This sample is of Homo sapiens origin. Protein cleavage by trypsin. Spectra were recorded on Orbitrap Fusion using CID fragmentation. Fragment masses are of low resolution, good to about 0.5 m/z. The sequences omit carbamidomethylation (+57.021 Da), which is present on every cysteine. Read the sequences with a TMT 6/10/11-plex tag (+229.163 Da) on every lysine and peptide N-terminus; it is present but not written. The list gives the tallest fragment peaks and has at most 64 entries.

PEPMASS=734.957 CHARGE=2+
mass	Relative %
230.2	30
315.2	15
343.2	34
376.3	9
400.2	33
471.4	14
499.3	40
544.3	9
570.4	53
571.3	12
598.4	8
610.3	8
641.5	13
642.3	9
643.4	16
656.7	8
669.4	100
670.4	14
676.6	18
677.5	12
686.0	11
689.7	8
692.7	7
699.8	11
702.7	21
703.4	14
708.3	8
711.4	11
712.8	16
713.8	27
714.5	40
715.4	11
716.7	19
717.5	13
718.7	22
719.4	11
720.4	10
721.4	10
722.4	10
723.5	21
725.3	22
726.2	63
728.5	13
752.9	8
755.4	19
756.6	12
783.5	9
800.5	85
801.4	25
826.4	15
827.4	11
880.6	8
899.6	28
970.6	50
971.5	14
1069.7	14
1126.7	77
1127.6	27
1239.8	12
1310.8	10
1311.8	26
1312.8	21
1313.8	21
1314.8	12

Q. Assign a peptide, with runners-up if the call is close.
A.
1. IGVAVPLSGTVAR, firm

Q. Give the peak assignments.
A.
315.2 a1
343.2 b1
400.2 b2
471.4 a3
499.3 b3
570.4 b4
571.3 b4 isotope
641.5 a5
669.4 b5
670.4 b5 isotope
703.4 y7
726.2 precursor-H2O++
800.5 y8
801.4 y8 isotope
899.6 y9
970.6 y10
971.5 y10 isotope
1069.7 y11
1126.7 y12
1127.6 y12 isotope

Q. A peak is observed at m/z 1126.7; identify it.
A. The ion observed at m/z 1126.7 is y12. It represents the last 12 residues (GVAVPLSGTVAR), charge 1+.

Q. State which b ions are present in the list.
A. b1, b2, b3, b4 and b5.

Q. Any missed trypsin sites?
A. Zero missed sites.

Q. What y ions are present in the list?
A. y7, y8, y9, y10, y11 and y12.